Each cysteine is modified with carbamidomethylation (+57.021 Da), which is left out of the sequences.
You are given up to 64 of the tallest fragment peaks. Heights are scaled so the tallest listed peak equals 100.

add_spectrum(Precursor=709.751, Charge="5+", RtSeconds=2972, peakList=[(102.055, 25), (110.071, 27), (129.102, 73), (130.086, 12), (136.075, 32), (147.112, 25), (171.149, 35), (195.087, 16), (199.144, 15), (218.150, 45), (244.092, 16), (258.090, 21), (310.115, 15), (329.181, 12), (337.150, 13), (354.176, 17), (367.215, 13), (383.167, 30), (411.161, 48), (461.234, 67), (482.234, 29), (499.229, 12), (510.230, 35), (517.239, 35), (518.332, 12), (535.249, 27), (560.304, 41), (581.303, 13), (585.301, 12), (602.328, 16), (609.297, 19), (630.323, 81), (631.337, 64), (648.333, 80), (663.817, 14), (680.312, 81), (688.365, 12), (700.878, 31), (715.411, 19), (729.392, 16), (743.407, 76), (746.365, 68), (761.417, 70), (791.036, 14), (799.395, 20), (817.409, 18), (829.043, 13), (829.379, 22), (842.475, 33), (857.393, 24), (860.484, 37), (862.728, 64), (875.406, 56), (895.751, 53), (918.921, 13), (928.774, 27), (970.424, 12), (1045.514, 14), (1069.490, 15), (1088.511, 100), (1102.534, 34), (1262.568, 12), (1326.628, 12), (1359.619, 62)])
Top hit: ENKYLIVVTDGHPLEGYKEPCGGLEDAVNEAK, almost certain
Molecular formula: C155H242N40O53S
Calculated mass: 3543.7192 Da
Matched intensity: 83%
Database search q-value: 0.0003
Species: Homo sapiens
Precursor neutral mass: 3543.719 Da
Residues the ladder does not order: E1-N2, K3-Y4, D10-H12, P13-E15, G16-E19, G23-L24, N29-E30
Peak identities: 147.112 y_1 +K; 218.150 y_2 +A; 461.234 y_4 +NE; 560.304 y_5 +V; 631.337 y_6 +A; 746.365 y_7 +D; 875.406 y_8 +E; 1045.514 y_10 +GL; 1102.534 y_11 +G; 1262.568 y_12 +C; 1359.619 y_13 +P; 680.312 y_13²⁺; 918.921 y_17²⁺; 1088.511 y_20²⁺ +PLE; 829.043 y_23³⁺ +DGH; 862.728 y_24³⁺ +T; 895.751 y_25³⁺ +V; 928.774 y_26³⁺ +V; 244.092 b_2 +EN; 535.249 b_4 +KY; 648.333 b_5 +L; 761.417 b_6 +I; 860.484 b_7 +V; 129.102 y_1-H2O; 130.086 y_1-NH3; 329.181 y_3-H2O; 857.393 y_8-H2O; 354.176 b_3-H2O; 517.239 b_4-H2O; 630.323 b_5-H2O; 743.407 b_6-H2O; 842.475 b_7-H2O; 102.055 a_1; 171.149 int. VV-CO; 195.087 int. GH; 199.144 int. VV; 258.090 int. PC; 310.115 int. DGH; 411.161 int. TDGH; 518.332 int. KYLI; 688.365 int. PLEGYK; 110.071 imm. H; 136.075 imm. Y; 829.379 y_23³⁺ isotope

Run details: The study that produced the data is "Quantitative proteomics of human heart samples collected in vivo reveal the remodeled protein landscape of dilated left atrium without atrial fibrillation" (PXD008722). The sample was sourced from Homo sapiens. Experimental condition: material: right atrium biopsy; clinical group: mitral valve regurgitation; fraction: 12. Digestion was done with trypsin. Precursors were fragmented using HCD; instrument: Q Exactive.